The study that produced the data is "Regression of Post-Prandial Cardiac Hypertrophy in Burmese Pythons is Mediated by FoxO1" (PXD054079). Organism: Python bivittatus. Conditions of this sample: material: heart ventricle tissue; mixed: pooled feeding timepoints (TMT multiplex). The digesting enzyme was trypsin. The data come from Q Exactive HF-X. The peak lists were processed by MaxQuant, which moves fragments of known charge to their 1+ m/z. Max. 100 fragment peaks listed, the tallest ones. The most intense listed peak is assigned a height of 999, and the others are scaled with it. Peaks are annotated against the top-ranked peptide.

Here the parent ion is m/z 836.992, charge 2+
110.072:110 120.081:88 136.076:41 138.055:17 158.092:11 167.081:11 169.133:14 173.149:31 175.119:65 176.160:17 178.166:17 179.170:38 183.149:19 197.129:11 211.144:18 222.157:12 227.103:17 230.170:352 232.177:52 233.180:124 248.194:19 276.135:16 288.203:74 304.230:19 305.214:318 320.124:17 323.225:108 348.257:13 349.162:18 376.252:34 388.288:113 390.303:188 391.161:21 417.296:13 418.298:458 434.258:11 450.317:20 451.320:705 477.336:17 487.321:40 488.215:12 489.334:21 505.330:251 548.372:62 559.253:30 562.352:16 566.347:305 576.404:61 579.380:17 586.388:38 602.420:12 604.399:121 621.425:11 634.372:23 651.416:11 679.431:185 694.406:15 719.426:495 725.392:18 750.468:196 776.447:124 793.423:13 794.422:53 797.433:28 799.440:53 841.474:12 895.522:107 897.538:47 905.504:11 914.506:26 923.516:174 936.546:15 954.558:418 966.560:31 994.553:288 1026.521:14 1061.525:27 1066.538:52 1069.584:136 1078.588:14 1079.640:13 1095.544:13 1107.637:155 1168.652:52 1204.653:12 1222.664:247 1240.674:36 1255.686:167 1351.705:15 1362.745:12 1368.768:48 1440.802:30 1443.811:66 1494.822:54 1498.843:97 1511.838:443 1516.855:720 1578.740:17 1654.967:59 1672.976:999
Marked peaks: [(120.08, "imm. F"), (276.14, "int GFA"), (305.21, "cleaved tag"), (320.12, "int DGF"), (390.30, "a1"), (391.16, "int DGFA"), (418.30, "b1"), (451.32, "y1"), (477.34, "a2"), (487.32, "b2-H2O"), (505.33, "b2"), (566.35, "y2"), (576.40, "a3"), (586.39, "b3-H2O"), (604.40, "b3"), (679.43, "y3"), (719.43, "b4"), (750.47, "y4"), (776.45, "b5"), (895.52, "a6"), (897.54, "y5"), (905.50, "b6-H2O"), (923.52, "b6"), (936.55, "y6-H2O"), (954.56, "y6"), (966.56, "a7"), (994.55, "b7"), (1069.58, "y7"), (1079.64, "a8"), (1107.64, "b8"), (1168.65, "y8"), (1204.65, "b9-H2O"), (1222.66, "b9"), (1255.69, "y9"), (1672.98, "precursor")]
First choice: [+304.2071]-LSVDGFAIDK[+304.2071]
Estimated confidence: high
Modified residues: a TMTpro tag on the N-terminus and a TMTpro tag on K10
Monoisotopic mass: 1671.9693 Da
Cleavages seen: 9 of 9
Order not shown by the fragments: none